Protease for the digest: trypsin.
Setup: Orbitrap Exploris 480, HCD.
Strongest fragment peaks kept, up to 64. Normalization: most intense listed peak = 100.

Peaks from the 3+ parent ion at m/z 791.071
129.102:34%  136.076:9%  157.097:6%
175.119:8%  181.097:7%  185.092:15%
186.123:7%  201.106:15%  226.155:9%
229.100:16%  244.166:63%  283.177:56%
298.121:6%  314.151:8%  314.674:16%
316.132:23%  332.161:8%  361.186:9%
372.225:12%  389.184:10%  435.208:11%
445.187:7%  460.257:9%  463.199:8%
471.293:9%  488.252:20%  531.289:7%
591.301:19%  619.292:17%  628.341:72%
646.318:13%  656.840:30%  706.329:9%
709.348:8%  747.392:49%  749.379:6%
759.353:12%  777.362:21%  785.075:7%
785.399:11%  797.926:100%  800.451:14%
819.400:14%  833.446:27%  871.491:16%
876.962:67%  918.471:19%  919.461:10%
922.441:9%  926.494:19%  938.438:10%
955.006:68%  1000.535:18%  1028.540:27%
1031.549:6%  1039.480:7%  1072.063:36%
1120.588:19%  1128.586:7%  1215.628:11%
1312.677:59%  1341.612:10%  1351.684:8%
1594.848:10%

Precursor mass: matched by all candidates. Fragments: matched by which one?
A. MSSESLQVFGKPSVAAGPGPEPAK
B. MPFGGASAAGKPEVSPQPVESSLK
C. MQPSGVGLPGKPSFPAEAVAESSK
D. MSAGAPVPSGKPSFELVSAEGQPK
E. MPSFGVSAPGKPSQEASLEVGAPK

E = MPSFGVSAPGKPSQEASLEVGAPK.

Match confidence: almost certain, 99%
Explained peaks: 129.102 (y1-H2O) | 157.097 (int GV) | 185.092 (int PS) | 186.123 (int GK) | 201.106 (a2) | 226.155 (y2-H2O) | 229.100 (b2) | 244.166 (y2) | 283.177 (int PGK) | 298.121 (b3-H2O) | 314.151 (int PSF-H2O) | 316.132 (b3) | 332.161 (int PSF) | 372.225 (y4) | 389.184 (int PSFG) | 435.208 (a4) | 445.187 (b4-H2O) | 463.199 (b4) | 471.293 (y5) | 488.252 (int PSFGV) | 591.301 (a6) | 619.292 (b6) | 656.840 (y13^2) | 706.329 (b7) | 747.392 (y23^3) | 759.353 (b8-H2O) | 777.362 (b8) | 785.075 (prec-H2O^3) | 785.399 (prec-NH3^3) | 797.926 (y16^2) | 800.451 (y8) | 833.446 (y17^2) | 871.491 (y9) | 876.962 (y18^2) | 926.494 (y19^2) | 955.006 (y20^2) | 1000.535 (y10) | 1028.540 (y21^2) | 1072.063 (y22^2) | 1120.588 (y23^2) | 1128.586 (y11) | 1215.628 (y12) | 1312.677 (y13) | 1594.848 (y16)
Probably co-isolated: KDLYANNVLSGGTTM(ox)YPGIADR, charge 3, m/z 791.39; its peaks: 175.119 (y1) | 361.186 (y3) | 531.289 (y5) | 628.341 (y6) | 819.400 (b7) | 918.471 (b8) | 938.438 (y8) | 1031.549 (b9) | 1341.612 (y13)